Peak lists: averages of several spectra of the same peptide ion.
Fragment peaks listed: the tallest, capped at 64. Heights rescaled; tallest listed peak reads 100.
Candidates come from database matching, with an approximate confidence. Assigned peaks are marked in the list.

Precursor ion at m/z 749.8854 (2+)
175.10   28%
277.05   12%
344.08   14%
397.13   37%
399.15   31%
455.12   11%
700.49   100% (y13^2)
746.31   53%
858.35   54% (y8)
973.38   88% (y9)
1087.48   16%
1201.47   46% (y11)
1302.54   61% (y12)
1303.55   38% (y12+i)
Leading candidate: VPTDIDLPAIDSDK, probability 90%
Elemental formula: C65H107N15O25 | Bond coverage: 5 of 13 | Order not shown by the fragments: D4-I5, L7-K14

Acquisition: Sample organism: Zea mays. Fragmentation was done with HCD. Fragment tolerance: 0.5 m/z.